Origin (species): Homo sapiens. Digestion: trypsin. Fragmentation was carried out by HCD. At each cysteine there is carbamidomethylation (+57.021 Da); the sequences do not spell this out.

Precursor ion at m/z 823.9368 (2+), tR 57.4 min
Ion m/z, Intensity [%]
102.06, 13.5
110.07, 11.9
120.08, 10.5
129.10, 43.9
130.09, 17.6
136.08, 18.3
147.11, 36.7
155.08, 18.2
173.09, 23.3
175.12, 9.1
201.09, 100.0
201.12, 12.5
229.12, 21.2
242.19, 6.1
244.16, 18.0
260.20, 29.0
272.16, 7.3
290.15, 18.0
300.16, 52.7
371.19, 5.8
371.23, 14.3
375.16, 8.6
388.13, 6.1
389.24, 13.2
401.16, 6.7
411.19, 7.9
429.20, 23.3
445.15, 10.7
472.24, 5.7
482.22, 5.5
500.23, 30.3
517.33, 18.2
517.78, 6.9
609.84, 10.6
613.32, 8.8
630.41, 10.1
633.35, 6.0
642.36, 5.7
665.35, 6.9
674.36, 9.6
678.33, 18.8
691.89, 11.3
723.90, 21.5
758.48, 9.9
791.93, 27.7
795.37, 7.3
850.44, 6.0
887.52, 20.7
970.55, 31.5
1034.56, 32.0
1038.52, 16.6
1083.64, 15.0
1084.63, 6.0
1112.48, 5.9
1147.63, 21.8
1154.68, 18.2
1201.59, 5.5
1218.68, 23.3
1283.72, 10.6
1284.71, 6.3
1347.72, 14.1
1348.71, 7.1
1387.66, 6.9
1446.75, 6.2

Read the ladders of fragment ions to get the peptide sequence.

Precursor (2+) at m/z 823.9368: neutral mass 1645.859 Da.

y ladder, starting at 19.018 for water plus a proton, read from the C-terminus:
y1 147.11: +128.09 = K
y2 260.20: +113.09 = L/I
y3 389.24: +129.04 = E
y4 517.33: +128.09 = K
y5 630.41: +113.08 = L/I
y6 758.48: +128.07 = Q
y7 887.52: +129.04 = E
y8 1034.56: +147.04 = M(+15.99)
y9 1147.63: +113.07 = L/I
y10 1218.68: +71.05 = A
y11 1347.72: +129.04 = E
What remains between the final y ion and the whole peptide (MH+)? 299.15 = a gap that may be L/I + W (this step gives no order)

Take a proton (1.007) as the start and read the b series from the N-terminus:
b2 201.09: +200.08 = a gap that may be A + E (this step gives no order)
b3 300.16: +99.07 = V
b4 429.20: +129.04 = E
b5 500.23: +71.03 = A
b6 613.32: +113.09 = L/I
b? 1387.66: +774.34 = a gap that this step does not resolve
From the last b ion up to MH+ less water: 241.20 = a gap that may be K + L/I (this step gives no order)

What the steps support is (200.08 Da)VEALM(ox)EQLKELK; they leave the rest open. Each L may be isoleucine.

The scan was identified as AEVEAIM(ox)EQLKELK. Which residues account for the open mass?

The gap of 200.08 is AE, calculated 200.080.
Total: 1645.860 Da calculated, 1645.859 Da from the precursor.

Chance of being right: 0.99
Marked peaks: 201.09 -> b2; 300.16 -> b3; 129.10 -> y1-H2O; 147.11 -> y1; 1034.56 -> y8; 970.55 -> y8-CH4SO; 500.23 -> b5; 260.20 -> y2; 791.93 -> precursor-CH4SO 2+; 173.09 -> a2; 429.20 -> b4; 1218.68 -> y10; 1147.63 -> y9; 723.90 -> y12 2+; 229.12 -> EV internal; 887.52 -> y7; 1154.68 -> y10-CH4SO; 517.33 -> y4; 130.09 -> y1-NH3; 1083.64 -> y9-CH4SO; 371.23 -> y3-H2O; 1347.72 -> y11; 102.06 -> imm E; 389.24 -> y3; 201.12 -> EV-CO internal; 691.89 -> y12-CH4SO 2+; 609.84 -> y10 2+; 1283.72 -> y11-CH4SO; 630.41 -> y5; 758.48 -> y6; 674.36 -> y11 2+; 613.32 -> b6; 411.19 -> b4-H2O; 272.16 -> a3; 665.35 -> y11-H2O 2+; 517.78 -> y8 2+; 1387.66 -> b12; 242.19 -> y2-H2O; 371.19 -> EQL internal; 472.24 -> a5; 642.36 -> y11-CH4SO 2+; 482.22 -> b5-H2O